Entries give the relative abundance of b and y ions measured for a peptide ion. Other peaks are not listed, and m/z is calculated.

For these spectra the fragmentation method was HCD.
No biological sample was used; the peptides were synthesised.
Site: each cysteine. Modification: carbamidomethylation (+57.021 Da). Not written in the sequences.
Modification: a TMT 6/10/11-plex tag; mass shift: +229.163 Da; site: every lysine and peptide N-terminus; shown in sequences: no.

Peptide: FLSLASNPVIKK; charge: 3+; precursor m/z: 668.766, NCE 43
  367.2704 9 (y2²⁺)
  376.2757 70 (y1)
  377.2386 100 (b1)
  423.8125 19 (y3²⁺)
  473.3467 3 (y4²⁺)
  490.3227 53 (b2)
  521.8730 74 (y5²⁺)
  577.3547 74 (b3)
  578.8945 10 (y6²⁺)
  622.4105 10 (y7²⁺)
  657.9291 11 (y8²⁺)
  690.4388 48 (b4)
  714.4711 5 (y9²⁺)
  733.5336 37 (y2)
  757.9872 8 (y10²⁺)
  761.4759 42 (b5)
  814.5292 5 (y11²⁺)
  815.0106 7 (b11²⁺)
  846.6177 29 (y3)
  848.5079 24 (b6)
  962.5508 34 (b7)
  1042.7389 27 (y5)
  1059.6036 2 (b8)
  1156.7819 5 (y6)
  1243.8138 5 (y7)
  1271.7561 3 (b10)
  1314.8510 3 (y8)

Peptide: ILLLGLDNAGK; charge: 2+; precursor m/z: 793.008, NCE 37
  343.2543 80 (b1)
  376.2757 20 (y1)
  433.2972 33 (y2)
  456.3383 100 (b2)
  504.3343 20 (y3)
  569.4224 91 (b3)
  618.3773 59 (y4)
  682.5065 42 (b4)
  733.4042 27 (y5)
  739.5280 27 (b5)
  846.4882 14 (y6)
  852.6120 10 (b6)
  903.5097 74 (y7)
  967.6389 21 (b7)
  1016.5938 47 (y8)
  1081.6819 9 (b8)
  1129.6779 27 (y9)
  1152.7190 7 (b9)
  1209.7405 4 (b10)
  1242.7620 31 (y10)

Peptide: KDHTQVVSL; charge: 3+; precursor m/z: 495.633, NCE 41
  110.0706 9 (H immonium)
  132.1019 23 (y1)
  219.1339 25 (y2)
  294.2177 2 (b1²⁺)
  351.7312 100 (b2²⁺)
  420.2606 51 (b3²⁺)
  470.7845 50 (b4²⁺)
  534.8137 83 (b5²⁺)
  545.3293 3 (y5)
  584.3480 11 (b6²⁺)
  587.4281 2 (b1)
  702.4550 9 (b2)
  839.5140 1 (b3)